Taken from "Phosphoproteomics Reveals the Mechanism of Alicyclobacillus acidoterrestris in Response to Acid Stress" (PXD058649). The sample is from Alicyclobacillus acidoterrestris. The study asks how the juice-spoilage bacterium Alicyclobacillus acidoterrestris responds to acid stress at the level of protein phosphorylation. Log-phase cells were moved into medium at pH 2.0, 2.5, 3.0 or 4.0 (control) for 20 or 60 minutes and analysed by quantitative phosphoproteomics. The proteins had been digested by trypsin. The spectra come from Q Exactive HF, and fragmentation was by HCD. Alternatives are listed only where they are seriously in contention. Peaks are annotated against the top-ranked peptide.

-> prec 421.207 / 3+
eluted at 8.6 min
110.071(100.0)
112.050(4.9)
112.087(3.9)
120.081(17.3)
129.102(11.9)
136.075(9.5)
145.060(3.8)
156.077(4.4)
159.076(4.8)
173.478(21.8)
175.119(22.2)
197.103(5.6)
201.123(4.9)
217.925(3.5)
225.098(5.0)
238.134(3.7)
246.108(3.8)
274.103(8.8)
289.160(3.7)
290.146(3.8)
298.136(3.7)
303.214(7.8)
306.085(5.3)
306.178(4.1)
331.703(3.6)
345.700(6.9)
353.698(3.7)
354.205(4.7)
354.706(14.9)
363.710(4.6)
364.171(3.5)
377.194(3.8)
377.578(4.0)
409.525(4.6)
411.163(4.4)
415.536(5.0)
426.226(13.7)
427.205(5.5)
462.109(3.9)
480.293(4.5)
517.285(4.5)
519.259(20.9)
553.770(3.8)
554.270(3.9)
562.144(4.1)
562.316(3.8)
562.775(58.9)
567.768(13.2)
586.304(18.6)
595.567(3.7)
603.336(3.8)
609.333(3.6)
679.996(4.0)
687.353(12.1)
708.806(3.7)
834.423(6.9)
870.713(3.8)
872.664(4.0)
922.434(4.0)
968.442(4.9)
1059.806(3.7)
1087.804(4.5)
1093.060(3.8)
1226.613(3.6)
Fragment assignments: 175.119 y1; 289.160 y2; 603.336 y5; 426.226 y7++; 519.259 y9++; 562.775 y10++; 225.098 b2; 411.163 b4; 586.304 y5-NH3; 687.353 y6-NH3; 834.423 y7-NH3; 553.770 y10-H2O++; 197.103 a2; 145.060 internal SG; 159.076 internal TG; 274.103 internal SGE; 110.071 immonium H; 112.087 immonium R-NH3; 120.081 immonium F; 554.270 y10-H2O++ M+1
Sequence: HSGEFTGTRNR (99%)
Calculated mass: 1260.5959 Da | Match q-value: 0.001 | Neutral mass: 1260.599 Da